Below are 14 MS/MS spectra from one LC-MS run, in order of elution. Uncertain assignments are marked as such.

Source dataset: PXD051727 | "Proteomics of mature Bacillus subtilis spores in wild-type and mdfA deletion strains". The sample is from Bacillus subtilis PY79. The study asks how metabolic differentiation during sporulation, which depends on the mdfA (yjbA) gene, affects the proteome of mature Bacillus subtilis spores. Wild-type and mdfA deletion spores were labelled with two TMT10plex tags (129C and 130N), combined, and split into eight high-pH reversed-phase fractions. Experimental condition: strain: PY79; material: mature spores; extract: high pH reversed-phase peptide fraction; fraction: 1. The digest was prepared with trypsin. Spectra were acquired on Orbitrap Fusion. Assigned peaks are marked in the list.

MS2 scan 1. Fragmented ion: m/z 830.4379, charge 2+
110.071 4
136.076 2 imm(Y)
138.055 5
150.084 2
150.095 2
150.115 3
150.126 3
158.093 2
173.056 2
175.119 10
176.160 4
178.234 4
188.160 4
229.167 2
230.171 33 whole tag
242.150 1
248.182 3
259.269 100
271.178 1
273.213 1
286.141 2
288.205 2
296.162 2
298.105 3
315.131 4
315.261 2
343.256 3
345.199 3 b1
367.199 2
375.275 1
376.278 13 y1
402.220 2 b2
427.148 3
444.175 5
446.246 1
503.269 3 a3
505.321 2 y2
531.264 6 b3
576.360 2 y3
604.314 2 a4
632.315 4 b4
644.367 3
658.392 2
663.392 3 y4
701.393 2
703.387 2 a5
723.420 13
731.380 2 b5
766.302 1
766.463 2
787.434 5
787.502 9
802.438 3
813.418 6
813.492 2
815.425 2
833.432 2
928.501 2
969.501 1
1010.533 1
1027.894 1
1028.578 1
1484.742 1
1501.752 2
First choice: (tmt)-DGETVTYSAEK(tmt) as its M+2 isotope
Assignment confidence: 90%
Monoisotopic mass: 1656.8612 Da; From protein: Dihydrolipoyl dehydrogenase (bfmBC, P54533); Measured neutral mass: 1658.861 Da (M+2 peak)

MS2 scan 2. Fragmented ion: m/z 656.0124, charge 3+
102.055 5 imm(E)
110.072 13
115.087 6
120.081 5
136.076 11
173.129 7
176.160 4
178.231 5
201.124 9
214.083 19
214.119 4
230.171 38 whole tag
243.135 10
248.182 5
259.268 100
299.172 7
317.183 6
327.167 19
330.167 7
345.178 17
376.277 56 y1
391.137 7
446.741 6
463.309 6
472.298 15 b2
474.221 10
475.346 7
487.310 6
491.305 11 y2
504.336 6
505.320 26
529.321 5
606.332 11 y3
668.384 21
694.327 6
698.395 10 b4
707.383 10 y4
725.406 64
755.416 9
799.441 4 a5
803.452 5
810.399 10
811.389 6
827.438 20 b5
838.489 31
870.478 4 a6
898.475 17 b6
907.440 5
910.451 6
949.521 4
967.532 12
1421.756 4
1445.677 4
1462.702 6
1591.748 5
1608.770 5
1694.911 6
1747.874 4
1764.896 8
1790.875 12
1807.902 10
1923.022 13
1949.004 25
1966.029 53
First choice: (tmt)-IEPEEALTM(ox)TN(deam)DK(tmt)
Assignment confidence: 70%
Other candidates: (tmt)-IEPEEALTM(ox)TNDK(tmt) as its M+1 isotope (confidence 15%)
The extra dalton could be deamidation or an isotope peak.
From protein: Uncharacterized protein YabN (yabN, P37556); Measured neutral mass: 1965.015 Da

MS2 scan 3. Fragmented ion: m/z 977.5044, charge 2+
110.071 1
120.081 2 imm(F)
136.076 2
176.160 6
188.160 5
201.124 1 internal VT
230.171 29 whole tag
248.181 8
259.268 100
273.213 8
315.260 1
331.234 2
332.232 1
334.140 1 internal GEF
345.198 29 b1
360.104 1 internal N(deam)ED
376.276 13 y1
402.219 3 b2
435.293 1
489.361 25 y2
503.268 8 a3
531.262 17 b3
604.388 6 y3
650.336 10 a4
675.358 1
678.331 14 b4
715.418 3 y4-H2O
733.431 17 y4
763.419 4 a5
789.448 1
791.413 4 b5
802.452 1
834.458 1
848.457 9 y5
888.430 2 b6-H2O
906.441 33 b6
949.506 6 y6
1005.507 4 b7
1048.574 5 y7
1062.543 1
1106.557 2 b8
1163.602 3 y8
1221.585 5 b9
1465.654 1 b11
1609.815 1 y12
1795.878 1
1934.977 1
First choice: (tmt)-N(deam)GEFIDVTN(deam)EDLK(tmt)
Assignment confidence: 99%
Monoisotopic mass: 1952.9984 Da; Error: -2.1 ppm; From protein: Alkyl hydroperoxide reductase C (ahpC, P80239); Measured neutral mass: 1952.994 Da

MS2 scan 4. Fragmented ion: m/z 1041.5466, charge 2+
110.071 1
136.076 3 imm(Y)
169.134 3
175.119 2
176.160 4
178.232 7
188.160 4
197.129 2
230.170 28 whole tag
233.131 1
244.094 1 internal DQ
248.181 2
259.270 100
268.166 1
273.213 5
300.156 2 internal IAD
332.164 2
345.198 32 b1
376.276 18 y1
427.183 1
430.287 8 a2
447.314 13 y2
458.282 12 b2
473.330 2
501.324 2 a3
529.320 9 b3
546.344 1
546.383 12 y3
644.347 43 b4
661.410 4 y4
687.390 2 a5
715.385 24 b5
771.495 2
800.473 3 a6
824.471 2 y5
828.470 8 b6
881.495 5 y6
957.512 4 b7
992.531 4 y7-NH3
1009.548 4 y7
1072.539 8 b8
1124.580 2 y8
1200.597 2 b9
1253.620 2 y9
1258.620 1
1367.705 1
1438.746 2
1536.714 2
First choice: (tmt)-DIADAIEDQGYDVAK(tmt) as its M+1 isotope
Assignment confidence: 99%
Monoisotopic mass: 2080.0730 Da; From protein: Copper chaperone CopZ (copZ, O32221); Measured neutral mass: 2081.079 Da (M+1 peak)

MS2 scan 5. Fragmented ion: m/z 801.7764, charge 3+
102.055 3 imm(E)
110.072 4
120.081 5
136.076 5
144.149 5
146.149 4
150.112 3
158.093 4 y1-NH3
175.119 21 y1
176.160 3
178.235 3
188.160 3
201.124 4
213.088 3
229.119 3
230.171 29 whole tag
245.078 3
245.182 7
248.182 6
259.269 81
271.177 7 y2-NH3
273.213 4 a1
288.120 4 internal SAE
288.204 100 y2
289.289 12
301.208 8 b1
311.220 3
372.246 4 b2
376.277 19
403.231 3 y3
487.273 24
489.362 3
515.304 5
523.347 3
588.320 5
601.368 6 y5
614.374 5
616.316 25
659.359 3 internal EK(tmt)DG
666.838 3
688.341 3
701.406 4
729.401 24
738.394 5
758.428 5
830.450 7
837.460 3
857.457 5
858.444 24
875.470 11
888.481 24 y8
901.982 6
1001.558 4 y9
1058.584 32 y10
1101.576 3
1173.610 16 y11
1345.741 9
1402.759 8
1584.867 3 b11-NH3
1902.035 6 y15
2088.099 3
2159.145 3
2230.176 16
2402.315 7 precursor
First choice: (tmt)-AAEELEK(tmt)DGISAEVVDLR as its M+1 isotope
Assignment confidence: 98%
Monoisotopic mass: 2401.3106 Da; From protein: Pyruvate dehydrogenase (E1 subunit beta) (pdhB, A0A0D1L9E4); Measured neutral mass: 2402.307 Da (M+1 peak)

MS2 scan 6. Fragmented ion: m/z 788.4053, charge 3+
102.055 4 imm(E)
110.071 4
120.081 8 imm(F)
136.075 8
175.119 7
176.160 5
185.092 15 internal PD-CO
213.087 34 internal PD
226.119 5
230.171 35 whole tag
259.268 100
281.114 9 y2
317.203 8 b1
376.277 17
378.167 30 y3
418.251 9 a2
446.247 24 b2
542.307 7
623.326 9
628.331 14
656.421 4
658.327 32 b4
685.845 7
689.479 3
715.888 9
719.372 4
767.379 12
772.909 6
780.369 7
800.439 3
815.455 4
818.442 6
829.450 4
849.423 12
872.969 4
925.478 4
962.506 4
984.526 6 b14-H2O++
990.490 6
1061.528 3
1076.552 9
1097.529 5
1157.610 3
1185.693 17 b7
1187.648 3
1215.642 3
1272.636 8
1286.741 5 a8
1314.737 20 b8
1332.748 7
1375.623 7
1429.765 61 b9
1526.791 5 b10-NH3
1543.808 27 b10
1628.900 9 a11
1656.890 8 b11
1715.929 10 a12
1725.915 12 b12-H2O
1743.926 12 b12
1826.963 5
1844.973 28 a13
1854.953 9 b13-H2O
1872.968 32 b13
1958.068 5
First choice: (tmt)-SEPDGIK(tmt)EN(deam)NLSELPDF
Assignment confidence: 70%
Other candidates: (tmt)-SEPDGIK(tmt)ENN(deam)LSELPDF (confidence 30%)
Too few site-determining ions to place the modification firmly.
From protein: Uncharacterized protein YwsA (ywsA, P96728); Measured neutral mass: 2362.194 Da

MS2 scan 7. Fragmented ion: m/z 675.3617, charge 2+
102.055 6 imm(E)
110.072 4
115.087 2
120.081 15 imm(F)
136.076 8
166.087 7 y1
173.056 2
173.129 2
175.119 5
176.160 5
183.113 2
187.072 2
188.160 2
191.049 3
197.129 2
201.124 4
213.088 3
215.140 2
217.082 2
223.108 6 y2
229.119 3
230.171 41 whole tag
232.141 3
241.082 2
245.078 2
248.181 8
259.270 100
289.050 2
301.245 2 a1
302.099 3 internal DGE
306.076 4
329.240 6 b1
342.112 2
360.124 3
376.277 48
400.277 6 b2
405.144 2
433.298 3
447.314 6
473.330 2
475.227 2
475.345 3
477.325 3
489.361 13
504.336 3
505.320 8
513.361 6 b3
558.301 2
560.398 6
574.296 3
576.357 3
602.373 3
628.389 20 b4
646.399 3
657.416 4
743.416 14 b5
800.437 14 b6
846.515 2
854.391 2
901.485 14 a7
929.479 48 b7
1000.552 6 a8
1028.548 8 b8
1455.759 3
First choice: (tmt)-VALDDGEVVGF
Assignment confidence: 99%
Monoisotopic mass: 1348.7077 Da; Error: +0.8 ppm; From protein: Sporulation protein YpeB (ypeB, P38490); Measured neutral mass: 1348.709 Da

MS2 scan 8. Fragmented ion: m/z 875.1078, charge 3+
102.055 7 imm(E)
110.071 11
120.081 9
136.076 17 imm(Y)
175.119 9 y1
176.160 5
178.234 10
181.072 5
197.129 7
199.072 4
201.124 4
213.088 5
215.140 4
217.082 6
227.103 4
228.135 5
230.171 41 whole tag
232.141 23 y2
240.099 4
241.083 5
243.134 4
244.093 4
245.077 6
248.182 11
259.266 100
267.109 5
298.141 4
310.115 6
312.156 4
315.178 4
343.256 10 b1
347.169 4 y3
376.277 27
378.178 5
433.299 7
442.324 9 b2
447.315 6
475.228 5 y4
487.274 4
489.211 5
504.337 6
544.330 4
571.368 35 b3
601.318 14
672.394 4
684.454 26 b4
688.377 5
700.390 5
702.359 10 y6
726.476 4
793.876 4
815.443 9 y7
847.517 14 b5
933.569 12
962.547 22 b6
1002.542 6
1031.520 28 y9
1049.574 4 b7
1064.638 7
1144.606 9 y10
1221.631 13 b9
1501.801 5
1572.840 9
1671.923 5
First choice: (tmt)-LVEIYN(deam)SGDEQISELNIQDGR as its M+1 isotope
Assignment confidence: 90%
Monoisotopic mass: 2621.3023 Da; From protein: Signal recognition particle receptor FtsY (ftsY, P51835); Measured neutral mass: 2622.302 Da (M+1 peak)

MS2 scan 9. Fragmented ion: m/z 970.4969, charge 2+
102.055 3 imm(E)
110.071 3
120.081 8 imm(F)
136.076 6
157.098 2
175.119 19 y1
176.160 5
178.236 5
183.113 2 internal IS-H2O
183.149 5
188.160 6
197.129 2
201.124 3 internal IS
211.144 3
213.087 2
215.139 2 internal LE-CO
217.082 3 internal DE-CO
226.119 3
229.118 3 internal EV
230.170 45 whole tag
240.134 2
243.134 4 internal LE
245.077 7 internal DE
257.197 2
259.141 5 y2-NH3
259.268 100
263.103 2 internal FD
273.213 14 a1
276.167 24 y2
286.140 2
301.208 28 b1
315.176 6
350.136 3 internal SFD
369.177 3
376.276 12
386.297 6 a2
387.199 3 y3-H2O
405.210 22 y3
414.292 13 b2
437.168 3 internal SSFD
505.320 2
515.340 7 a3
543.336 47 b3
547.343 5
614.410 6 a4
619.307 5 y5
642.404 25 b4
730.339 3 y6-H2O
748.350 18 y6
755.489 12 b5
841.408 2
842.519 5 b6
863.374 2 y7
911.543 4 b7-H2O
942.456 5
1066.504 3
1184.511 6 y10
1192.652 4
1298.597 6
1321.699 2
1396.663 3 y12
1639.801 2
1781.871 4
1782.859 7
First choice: (tmt)-ALEVISSFDEVDETR as its M+1 isotope
Assignment confidence: 99%
Monoisotopic mass: 1937.9785 Da; From protein: Cephalosporin-C deacetylase (cah, P94388); Measured neutral mass: 1938.979 Da (M+1 peak)

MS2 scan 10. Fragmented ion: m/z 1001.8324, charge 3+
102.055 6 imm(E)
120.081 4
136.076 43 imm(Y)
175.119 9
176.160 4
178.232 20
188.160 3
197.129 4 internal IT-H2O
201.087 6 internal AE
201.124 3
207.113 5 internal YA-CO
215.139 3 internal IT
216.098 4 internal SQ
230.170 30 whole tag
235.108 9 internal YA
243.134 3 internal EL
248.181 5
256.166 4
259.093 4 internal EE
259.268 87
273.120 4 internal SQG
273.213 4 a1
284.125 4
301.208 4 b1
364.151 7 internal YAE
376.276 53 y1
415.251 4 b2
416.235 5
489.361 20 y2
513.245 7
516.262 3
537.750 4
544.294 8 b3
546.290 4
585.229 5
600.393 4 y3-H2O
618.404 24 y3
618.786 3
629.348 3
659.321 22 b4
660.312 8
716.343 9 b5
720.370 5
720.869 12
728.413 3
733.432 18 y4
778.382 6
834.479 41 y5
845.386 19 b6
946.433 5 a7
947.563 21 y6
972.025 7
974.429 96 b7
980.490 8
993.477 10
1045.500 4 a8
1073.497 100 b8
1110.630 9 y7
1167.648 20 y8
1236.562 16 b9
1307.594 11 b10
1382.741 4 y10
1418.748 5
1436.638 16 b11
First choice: (tmt)-ANEN(deam)GEEVYAELASQGYITDEIK(tmt) as its M+1 isotope
Assignment confidence: 90%
Monoisotopic mass: 3001.4810 Da; From protein: Putative NAD(P)H nitroreductase YodC (yodC, P81102); Measured neutral mass: 3002.475 Da (M+1 peak)

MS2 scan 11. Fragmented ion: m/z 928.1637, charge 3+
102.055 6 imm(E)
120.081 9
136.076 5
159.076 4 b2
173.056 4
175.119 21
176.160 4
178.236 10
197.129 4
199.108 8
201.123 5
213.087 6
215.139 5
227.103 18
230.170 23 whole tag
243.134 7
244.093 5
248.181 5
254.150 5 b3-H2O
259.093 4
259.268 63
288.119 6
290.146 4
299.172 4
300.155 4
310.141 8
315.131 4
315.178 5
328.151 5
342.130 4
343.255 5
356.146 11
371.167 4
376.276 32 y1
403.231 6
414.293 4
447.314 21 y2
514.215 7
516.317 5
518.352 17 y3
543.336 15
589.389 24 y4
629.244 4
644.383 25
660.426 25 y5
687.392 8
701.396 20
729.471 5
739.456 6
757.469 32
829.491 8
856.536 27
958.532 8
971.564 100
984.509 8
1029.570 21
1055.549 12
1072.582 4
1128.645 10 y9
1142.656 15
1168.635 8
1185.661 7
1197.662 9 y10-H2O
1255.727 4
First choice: ASLEAAGAEAVLANLEGSPEEIAAAAK(tmt)
Assignment confidence: 90%
Monoisotopic mass: 2781.4599 Da; Error: +3.4 ppm; From protein: Uncharacterized sugar epimerase YhfK (yhfK, O07609); Measured neutral mass: 2781.469 Da

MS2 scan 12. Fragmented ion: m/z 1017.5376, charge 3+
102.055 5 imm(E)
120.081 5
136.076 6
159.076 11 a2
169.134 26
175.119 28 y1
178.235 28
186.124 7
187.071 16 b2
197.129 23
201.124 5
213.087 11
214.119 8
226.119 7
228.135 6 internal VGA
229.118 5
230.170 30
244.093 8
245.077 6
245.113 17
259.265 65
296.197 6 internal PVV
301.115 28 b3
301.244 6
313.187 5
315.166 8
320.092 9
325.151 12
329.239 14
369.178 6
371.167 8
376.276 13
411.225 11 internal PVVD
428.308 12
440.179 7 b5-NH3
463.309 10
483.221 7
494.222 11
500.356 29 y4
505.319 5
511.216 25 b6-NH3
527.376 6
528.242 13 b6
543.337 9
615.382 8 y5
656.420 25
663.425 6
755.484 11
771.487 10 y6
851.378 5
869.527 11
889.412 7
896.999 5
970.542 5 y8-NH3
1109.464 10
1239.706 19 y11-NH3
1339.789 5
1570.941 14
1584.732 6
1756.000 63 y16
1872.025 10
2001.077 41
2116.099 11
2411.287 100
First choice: DANVGAIPVVDEDGETLVGIVTDRDLVLR
Assignment confidence: 90%
Monoisotopic mass: 3049.5932 Da; Error: -0.7 ppm; From protein: Uncharacterized protein YlbB (ylbB, O34682); Measured neutral mass: 3049.591 Da

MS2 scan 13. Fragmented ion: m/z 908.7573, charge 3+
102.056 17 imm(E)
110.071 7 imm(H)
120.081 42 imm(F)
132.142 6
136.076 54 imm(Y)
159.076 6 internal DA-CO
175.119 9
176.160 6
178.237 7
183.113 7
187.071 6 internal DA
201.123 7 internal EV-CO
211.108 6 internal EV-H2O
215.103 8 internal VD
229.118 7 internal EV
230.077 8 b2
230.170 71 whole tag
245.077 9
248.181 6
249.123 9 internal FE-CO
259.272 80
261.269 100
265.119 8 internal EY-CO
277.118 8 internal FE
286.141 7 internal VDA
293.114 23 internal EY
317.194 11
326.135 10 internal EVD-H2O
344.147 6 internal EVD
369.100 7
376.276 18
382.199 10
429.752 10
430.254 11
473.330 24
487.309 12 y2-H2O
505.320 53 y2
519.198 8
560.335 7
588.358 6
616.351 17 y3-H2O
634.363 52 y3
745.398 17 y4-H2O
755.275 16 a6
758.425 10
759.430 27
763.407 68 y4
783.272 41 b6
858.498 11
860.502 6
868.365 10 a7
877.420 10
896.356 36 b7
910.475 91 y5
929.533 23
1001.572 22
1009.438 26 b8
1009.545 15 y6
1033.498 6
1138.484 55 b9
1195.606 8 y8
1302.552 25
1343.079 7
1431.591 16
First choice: NDDWDHLLEYEVDAVFEEK(tmt)E
Assignment confidence: 99%
Monoisotopic mass: 2723.2442 Da; Error: +2.2 ppm; From protein: Septum site-determining protein DivIVA (divIVA, P71021); Measured neutral mass: 2723.250 Da

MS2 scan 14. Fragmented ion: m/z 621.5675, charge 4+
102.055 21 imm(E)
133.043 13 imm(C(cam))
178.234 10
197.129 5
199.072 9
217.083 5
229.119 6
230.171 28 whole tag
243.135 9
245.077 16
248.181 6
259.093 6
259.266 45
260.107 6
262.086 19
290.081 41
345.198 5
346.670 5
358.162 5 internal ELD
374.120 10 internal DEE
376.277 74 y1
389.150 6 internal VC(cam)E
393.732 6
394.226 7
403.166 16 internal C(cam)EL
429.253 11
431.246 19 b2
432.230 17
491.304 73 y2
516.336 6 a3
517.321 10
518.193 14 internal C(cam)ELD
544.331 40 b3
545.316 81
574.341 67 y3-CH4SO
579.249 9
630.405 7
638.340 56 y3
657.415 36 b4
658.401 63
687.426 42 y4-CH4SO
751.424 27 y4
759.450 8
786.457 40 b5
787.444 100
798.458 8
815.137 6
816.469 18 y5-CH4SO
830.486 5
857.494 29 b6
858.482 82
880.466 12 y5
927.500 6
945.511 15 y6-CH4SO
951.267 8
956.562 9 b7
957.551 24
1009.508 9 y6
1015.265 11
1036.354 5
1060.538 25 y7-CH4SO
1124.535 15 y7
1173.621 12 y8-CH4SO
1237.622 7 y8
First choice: (tmt)-NSLIEAVC(cam)ELDEELM(ox)DK(tmt) as its M+1 isotope
Assignment confidence: 98%
Monoisotopic mass: 2481.2384 Da; From protein: Elongation factor G (fusA, P80868); Measured neutral mass: 2482.241 Da (M+1 peak)